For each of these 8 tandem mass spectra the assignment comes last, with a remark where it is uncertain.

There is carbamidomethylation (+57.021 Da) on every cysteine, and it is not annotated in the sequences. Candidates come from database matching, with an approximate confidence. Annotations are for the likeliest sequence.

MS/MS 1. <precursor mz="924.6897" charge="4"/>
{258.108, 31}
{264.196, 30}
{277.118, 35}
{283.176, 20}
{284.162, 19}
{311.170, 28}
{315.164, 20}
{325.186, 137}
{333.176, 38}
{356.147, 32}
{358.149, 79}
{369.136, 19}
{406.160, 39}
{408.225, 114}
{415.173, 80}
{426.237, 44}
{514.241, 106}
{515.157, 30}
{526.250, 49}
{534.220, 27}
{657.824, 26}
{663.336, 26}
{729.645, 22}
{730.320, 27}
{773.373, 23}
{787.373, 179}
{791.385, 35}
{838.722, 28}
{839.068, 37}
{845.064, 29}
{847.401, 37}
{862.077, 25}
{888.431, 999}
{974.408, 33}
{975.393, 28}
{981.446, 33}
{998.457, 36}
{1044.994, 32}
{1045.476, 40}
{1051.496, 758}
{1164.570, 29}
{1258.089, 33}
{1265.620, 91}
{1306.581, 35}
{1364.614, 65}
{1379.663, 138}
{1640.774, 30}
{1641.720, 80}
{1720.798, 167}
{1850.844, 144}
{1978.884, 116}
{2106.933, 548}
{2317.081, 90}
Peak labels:
  333.176 y3 +EGK
  791.385 y7
  888.431 y8 +P
  1051.496 y9 +Y
  526.250 y9++
  1164.570 y10 +I
  1265.620 y11 +T
  1379.663 y12 +N
  358.149 b3 +YGH
  415.173 b4 +G
  514.241 b5 +V
  730.320 b7 +SE
  1306.581 b12
  787.373 b15++ +GPI
  1720.798 b16 +F
  1978.884 b18 +EE
  2106.933 b19 +Q
  2317.081 b21 +PI
  315.164 y3-H2O
  773.373 y7-H2O
  981.446 b18-NH3++
  1045.476 b19-NH3++
  1258.089 b23-NH3++
  258.108 int EQ
  277.118 int FE
  325.186 int PIN
  356.147 int PEE
  406.160 int FEE
  426.237 int PINT
  534.220 int FEEQ
Match: YGHGVSEEDKGFGPIFEEQPINTIYPEESLEGK - almost certain
Measured neutral mass: 3694.730 Da
Order not shown by the fragments: Y1-H3, S6-E7, E8-F12, G13-I15, P20-I21, E27-L30, E31-K33

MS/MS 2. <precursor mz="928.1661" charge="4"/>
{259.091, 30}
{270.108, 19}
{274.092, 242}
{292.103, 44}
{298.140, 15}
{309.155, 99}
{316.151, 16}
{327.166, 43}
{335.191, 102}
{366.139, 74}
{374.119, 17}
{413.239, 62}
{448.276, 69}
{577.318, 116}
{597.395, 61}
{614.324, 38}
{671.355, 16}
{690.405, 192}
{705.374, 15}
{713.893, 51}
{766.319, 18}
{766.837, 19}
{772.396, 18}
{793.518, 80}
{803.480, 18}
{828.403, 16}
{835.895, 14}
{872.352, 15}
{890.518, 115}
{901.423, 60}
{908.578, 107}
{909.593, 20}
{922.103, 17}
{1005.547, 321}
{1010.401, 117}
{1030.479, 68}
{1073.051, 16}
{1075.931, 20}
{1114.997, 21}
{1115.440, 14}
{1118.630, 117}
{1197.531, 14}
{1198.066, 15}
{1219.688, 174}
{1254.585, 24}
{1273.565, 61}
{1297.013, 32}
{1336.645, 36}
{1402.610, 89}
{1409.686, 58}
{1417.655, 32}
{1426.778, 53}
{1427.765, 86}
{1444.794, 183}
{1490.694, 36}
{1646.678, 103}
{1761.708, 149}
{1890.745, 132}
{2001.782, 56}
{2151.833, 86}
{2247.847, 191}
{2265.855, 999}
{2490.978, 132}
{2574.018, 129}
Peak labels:
  335.191 y3 +STK
  448.276 y4 +L
  577.318 y5 +E
  690.405 y6 +I
  803.480 y7 +L
  890.518 y8 +S
  1005.547 y9 +D
  1118.630 y10 +I
  1219.688 y11 +T
  1444.794 y13 +PQ
  614.324 b5
  671.355 b6 +G
  772.396 b7 +T
  1030.479 b9 +EE
  1273.565 b12 +GGE
  1402.610 b13 +E
  766.319 b14++ +E
  1646.678 b15 +D
  1761.708 b16 +D
  1890.745 b17 +E
  1010.401 b18++ +E
  1075.931 b19++ +M
  2265.855 b20 +D
  2490.978 b22 +PQ
  1426.778 y13-H2O
  1427.765 y13-NH3
  713.893 y13-H2O++
  327.166 b6-H2O++
  872.352 b16-H2O++
  2001.782 b18-H2O
  2247.847 b20-H2O
  2574.018 b23-H2O
  259.091 int EE
  298.140 int IDS-H2O
  316.151 int IDS
  374.119 int EED
Match: RKEAEGTEEGGEEEDDEEMDPQTIDSLIELSTK - almost certain
Measured neutral mass: 3708.635 Da
Order not shown by the fragments: R1-E5, G10-E12, P21-Q22, S31-K33

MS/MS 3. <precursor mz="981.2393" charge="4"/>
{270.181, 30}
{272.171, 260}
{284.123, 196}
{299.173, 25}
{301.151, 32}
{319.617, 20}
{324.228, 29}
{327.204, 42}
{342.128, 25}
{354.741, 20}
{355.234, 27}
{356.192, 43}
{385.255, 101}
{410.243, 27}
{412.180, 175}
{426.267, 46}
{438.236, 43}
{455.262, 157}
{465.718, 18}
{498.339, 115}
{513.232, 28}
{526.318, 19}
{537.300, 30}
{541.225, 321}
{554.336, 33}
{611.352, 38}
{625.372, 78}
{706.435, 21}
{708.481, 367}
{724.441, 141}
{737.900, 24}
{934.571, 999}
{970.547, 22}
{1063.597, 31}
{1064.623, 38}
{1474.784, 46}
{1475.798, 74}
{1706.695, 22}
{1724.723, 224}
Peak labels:
  272.171 y2 +PR
  385.255 y3 +I
  498.339 y4 +L
  708.481 y6 +PI
  354.741 y6++
  934.571 y8 +PE
  1063.597 y9 +E
  1474.784 y13
  737.900 y13++
  270.181 b3 +VVA
  455.262 b5 +QG
  554.336 b6 +V
  611.352 b7 +G
  724.441 b8 +I
  438.236 b5-NH3
  537.300 b6-NH3
  706.435 b8-H2O
  284.123 int PGE
  299.173 int VAQ
  324.228 int PIL
  327.204 int GVGI
  342.128 int PED
  356.192 int VAQG
  412.180 int PGEQ
  541.225 int PGEQE
  1475.798 y13 isotope
Match: VVAQGVGIPEDSIFTM(+15.99)ADRGECVPGEQEPEPILIPR - highly likely
Measured neutral mass: 3920.928 Da
Order not shown by the fragments: V1-A3, Q4-G5, P9-V23, P24-Q27, P29-E30, P31-I32, P35-R36

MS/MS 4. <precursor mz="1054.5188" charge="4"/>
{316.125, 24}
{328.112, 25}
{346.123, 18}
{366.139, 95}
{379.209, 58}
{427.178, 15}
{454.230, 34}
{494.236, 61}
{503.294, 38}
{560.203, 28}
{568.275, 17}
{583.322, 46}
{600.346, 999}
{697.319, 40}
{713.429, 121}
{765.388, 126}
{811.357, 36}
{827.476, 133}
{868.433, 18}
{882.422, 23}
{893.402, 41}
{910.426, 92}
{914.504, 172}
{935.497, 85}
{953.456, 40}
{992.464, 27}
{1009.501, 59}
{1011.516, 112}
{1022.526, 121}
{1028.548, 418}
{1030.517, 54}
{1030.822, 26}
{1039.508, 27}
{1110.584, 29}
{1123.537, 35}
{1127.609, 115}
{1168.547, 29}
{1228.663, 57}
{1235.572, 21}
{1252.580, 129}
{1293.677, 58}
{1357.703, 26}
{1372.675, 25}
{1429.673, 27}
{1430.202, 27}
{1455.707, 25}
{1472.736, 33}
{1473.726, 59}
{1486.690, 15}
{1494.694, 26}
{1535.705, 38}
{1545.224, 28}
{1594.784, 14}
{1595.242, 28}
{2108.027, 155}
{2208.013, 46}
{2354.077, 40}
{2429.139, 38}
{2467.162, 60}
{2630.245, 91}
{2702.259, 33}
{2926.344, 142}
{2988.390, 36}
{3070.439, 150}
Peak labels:
  503.294 y4
  600.346 y5 +P
  713.429 y6 +I
  827.476 y7 +N
  914.504 y8 +S
  1028.548 y9 +N
  1127.609 y10 +V
  1228.663 y11 +T
  1357.703 y12 +E
  1472.736 y13 +D
  454.230 b4
  568.275 b5 +N
  697.319 b6 +E
  811.357 b7 +N
  910.426 b8 +V
  1009.501 b9 +V
  1123.537 b10 +N
  1252.580 b11 +E
  2354.077 b20
  2467.162 b21 +L
  2630.245 b22 +Y
  1429.673 b24++ +ID
  953.456 b24+++
  583.322 y5-NH3
  1011.516 y9-NH3
  1110.584 y10-NH3
  1455.707 y13-NH3
  1473.726 y25-NH3++
  1594.784 y27-H2O++
  893.402 b8-NH3
  992.464 b9-NH3
  2208.013 b19-H2O
  1168.547 b20-H2O++
  3070.439 b26-H2O
  1535.705 b26-H2O++
  2108.027 p++
  316.125 int NSN
  328.112 int DET-H2O
  346.123 int DET
  379.209 int HQL
Match: (-17.03)-QVKDNENVVNEYSSELEKHQLYIDETVNSNIPTNLR - almost certain
Measured neutral mass: 4214.046 Da
Order not shown by the fragments: Q1-D4, Y12-Q20, T33-R36

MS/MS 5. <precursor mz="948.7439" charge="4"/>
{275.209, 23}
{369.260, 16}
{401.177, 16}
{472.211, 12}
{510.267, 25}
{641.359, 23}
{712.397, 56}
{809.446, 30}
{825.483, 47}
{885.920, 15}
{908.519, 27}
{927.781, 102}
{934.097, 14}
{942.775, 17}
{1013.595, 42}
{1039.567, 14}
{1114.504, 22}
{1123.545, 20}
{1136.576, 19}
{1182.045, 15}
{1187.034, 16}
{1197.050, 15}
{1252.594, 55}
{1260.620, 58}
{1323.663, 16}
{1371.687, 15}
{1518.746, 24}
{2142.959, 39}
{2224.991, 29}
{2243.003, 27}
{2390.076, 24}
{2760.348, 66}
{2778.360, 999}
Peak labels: none made
Match: no reliable match
Measured neutral mass: 3790.946 Da

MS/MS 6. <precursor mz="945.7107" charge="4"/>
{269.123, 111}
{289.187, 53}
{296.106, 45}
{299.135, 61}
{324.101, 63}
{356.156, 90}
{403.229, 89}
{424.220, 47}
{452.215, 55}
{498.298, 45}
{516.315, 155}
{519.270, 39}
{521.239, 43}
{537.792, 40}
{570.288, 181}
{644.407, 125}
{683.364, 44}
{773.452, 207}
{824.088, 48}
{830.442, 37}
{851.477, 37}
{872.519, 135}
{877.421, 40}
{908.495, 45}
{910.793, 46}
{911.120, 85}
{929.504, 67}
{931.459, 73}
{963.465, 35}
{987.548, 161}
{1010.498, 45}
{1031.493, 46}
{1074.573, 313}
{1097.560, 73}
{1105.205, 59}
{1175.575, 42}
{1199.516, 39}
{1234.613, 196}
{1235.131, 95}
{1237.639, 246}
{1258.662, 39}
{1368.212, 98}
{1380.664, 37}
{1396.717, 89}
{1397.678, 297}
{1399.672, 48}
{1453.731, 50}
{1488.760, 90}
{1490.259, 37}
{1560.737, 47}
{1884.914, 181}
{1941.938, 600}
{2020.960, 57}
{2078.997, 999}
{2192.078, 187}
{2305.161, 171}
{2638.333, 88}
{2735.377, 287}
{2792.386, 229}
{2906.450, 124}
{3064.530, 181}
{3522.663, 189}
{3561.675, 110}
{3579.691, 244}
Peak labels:
  289.187 y3 +AAK
  403.229 y4 +N
  516.315 y5 +L
  644.407 y6 +K
  773.452 y7 +E
  872.519 y8 +V
  987.548 y9 +D
  1074.573 y10 +S
  537.792 y10++
  1237.639 y11 +Y
  1397.678 y12 +C
  1560.737 y13 +Y
  1884.914 y16 +PNL
  1941.938 y17 +G
  2078.997 y18 +H
  2192.078 y19 +I
  2305.161 y20 +L
  1234.613 y21++ +Y
  2638.333 y23 +GL
  2735.377 y24 +P
  1368.212 y24++
  2792.386 y25 +G
  1396.717 y25++
  2906.450 y26 +N
  1453.731 y26++
  3064.530 y28 +SA
  3522.663 y32
  3579.691 y33 +G
  1199.516 b13
  1380.664 y12-NH3
  1031.493 y18-NH3++
  3561.675 y33-H2O
  452.215 b5-NH3
  269.123 int GPN
  296.106 int YC-CO
  299.135 int PNS
  324.101 int YC
  356.156 int GPNS
Match: SLGPNSCSANGPGLYLIHGPNLYCYSDVEKLNAAK - almost certain
Measured neutral mass: 3778.814 Da
Order not shown by the fragments: S1-L2, P4-C7, S8-A9, P20-L22, A33-K35

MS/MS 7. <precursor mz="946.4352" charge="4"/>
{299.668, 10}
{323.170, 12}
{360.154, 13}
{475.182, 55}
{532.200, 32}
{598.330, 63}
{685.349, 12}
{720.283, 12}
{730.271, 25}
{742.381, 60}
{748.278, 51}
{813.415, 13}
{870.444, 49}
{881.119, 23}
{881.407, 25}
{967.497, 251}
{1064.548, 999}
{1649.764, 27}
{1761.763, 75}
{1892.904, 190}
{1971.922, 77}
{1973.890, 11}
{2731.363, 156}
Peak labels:
  598.330 y6
  299.668 y6++
  685.349 y7 +S
  742.381 y8 +G
  813.415 y9 +A
  870.444 y10 +G
  967.497 y11 +P
  1064.548 y12 +P
  1761.763 b16
  1971.922 b18 +PL
  323.170 int PPGA
  360.154 int PDF
  475.182 int PDFD
  532.200 int PDFDG
Match: FPGIRPEEEAYGEDGNPLPDFDGSEPPGAGSPASAPR - highly likely
Measured neutral mass: 3781.712 Da
Order not shown by the fragments: F1-N16, P17-L18, P19-E25, P32-R37

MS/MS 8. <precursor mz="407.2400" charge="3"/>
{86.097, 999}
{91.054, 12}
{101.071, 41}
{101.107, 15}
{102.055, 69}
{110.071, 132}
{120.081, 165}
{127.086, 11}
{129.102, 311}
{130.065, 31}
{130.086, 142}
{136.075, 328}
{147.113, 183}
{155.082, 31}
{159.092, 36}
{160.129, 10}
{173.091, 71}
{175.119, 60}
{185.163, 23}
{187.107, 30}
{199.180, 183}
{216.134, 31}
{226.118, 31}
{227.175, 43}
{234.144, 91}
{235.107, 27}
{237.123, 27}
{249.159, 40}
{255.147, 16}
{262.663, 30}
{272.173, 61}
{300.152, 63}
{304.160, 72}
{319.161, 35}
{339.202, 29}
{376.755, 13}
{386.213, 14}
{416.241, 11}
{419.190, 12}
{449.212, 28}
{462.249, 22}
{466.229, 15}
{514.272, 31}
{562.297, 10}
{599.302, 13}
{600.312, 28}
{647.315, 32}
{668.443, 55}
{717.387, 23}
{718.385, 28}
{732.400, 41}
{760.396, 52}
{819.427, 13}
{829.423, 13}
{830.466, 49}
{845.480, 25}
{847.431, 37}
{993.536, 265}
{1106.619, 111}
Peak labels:
  147.113 y1 +K
  647.315 b5
  760.396 b6 +I
  847.431 b7 +S
  129.102 y1-H2O
  130.086 y1-NH3
  829.423 b7-H2O
  101.071 a1
  86.097 imm L/I
  101.107 imm K
Match: QM(+15.99)DKKISILK - less likely
Measured neutral mass: 1218.698 Da

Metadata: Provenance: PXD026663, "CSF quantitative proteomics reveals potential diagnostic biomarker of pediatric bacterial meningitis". Taxonomy: Homo sapiens. The peptides result from digestion with trypsin. Acquisition instrument: Q Exactive. Fragments with a clear isotope pattern were recalculated as singly charged ions.